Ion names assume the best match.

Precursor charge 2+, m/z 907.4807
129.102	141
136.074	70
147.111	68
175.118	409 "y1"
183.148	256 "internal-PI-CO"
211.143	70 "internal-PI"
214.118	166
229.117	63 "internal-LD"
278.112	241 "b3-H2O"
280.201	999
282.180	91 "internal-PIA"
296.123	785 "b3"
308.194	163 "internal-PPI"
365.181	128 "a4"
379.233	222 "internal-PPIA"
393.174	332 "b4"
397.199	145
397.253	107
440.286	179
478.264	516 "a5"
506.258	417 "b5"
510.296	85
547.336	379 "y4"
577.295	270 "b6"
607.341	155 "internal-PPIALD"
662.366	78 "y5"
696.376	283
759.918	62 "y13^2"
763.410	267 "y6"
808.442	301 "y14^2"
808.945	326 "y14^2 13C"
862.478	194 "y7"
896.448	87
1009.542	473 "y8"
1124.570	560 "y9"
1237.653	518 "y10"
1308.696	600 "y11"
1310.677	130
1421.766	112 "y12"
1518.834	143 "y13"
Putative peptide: (pyro)-QSPPIALDFVTDMLKR, fairly high
Molecular formula: C82H132N20O24S
Monoisotopic mass: 1812.9444 Da
Precursor mass error: +1.3 ppm
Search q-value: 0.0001
Protein: Light-independent protochlorophyllide reductase subunit B-like C-terminal domain-containing protein (NITMOv2_0362, A0A0K2G763)
Residues: 160-175
Protein's organism: Nitrospira moscoviensis
Order taken from the database: Q1-S2, M13-K15

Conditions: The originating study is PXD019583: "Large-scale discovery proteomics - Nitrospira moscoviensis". The sample material stems from Nitrospira moscoviensis. Sample conditions: run type: fraction series; strain: M-1; genome: NZ_CP011801.1; material: cells; medium: NOB mineral salts medium with nitrite; setting: membrane bioreactor, steady state; extract: soluble protein fraction, high pH reversed-phase fractionated; fraction: high pH fraction 7. Digested with trypsin. For these measurements the instrument was Q Exactive.